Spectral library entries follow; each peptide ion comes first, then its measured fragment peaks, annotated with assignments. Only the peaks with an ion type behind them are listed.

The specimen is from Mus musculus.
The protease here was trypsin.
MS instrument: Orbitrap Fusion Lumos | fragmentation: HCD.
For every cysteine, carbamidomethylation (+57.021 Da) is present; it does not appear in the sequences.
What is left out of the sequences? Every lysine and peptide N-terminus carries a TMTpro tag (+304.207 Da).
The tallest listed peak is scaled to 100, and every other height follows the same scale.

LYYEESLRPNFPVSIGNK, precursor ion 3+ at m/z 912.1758
mz:136.08 int:8 immonium Y;
mz:212.10 int:16 internal-PN;
mz:305.21 int:69 intact tag;
mz:359.17 int:11 internal-PNF;
mz:390.30 int:49 a1;
mz:418.30 int:100 b1;
mz:451.32 int:44 y1;
mz:553.37 int:10 a2;
mz:565.36 int:15 y2;
mz:581.36 int:51 b2;
mz:622.38 int:64 y3;
mz:679.87 int:17 b8++;
mz:716.43 int:9 a3;
mz:735.47 int:18 y4;
mz:744.43 int:23 b3;
mz:785.42 int:10 b10++;
mz:822.50 int:44 y5;
mz:858.95 int:8 b11++;
mz:867.00 int:18 y13++;
mz:873.47 int:29 b4;
mz:906.17 int:11 p-H2O+++;
mz:931.53 int:14 y14++;
mz:957.01 int:14 b13++;
mz:991.52 int:7 b14-H2O++;
mz:996.05 int:12 y15++;
mz:1000.53 int:17 b14++;
mz:1002.51 int:27 b5;
mz:1018.62 int:34 y7;
mz:1071.53 int:10 b6-H2O;
mz:1077.58 int:14 y16++;
mz:1085.58 int:9 b16++;
mz:1089.55 int:17 b6;
mz:1142.60 int:14 b17++;
mz:1159.11 int:32 y17++;
mz:1165.69 int:10 y8;
mz:1341.71 int:22 b8-NH3;
mz:1358.73 int:12 b8;
mz:1376.78 int:22 y10
ID confidence: 0.99

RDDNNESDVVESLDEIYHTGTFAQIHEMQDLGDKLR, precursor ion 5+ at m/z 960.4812
mz:102.06 int:6 immonium E;
mz:110.07 int:62 immonium H;
mz:120.08 int:6 immonium F;
mz:136.08 int:22 immonium Y;
mz:175.12 int:15 y1;
mz:201.12 int:6 internal-SL;
mz:229.12 int:9 internal-VE;
mz:239.11 int:10 internal-HT;
mz:245.08 int:9 internal-DE;
mz:301.13 int:14 internal-YH;
mz:305.21 int:6 intact tag;
mz:316.15 int:8 internal-VES;
mz:346.19 int:19 b3++;
mz:360.76 int:9 y3++;
mz:445.19 int:8 internal-ESLD;
mz:503.32 int:20 y6++;
mz:524.75 int:10 b6++;
mz:568.27 int:5 b7++;
mz:617.27 int:6 b8-NH3++;
mz:625.78 int:100 b8++;
mz:675.32 int:58 b9++;
mz:691.37 int:11 b3;
mz:720.51 int:19 y3;
mz:724.85 int:45 b10++;
mz:789.37 int:47 b11++;
mz:823.44 int:18 y11++;
mz:823.88 int:15 b12-H2O++;
mz:832.89 int:25 b12++;
mz:879.98 int:6 y12++;
mz:880.91 int:6 b13-NH3++;
mz:892.56 int:8 y5;
mz:938.44 int:6 b14-NH3++;
mz:946.95 int:43 b14++;
mz:979.53 int:8 y14++;
mz:1005.64 int:24 y6;
mz:1011.47 int:51 b15++;
mz:1068.01 int:10 b16++;
mz:1120.67 int:8 y7;
mz:1132.10 int:11 y17++;
mz:1149.54 int:6 b17++;
mz:1182.62 int:11 y18++;
mz:1183.12 int:19 y18++ iso1;
mz:1250.56 int:15 b8;
mz:1349.63 int:6 b9;
mz:1379.77 int:10 y9;
mz:1508.81 int:8 y10;
mz:1645.87 int:11 y11
ID confidence: 0.99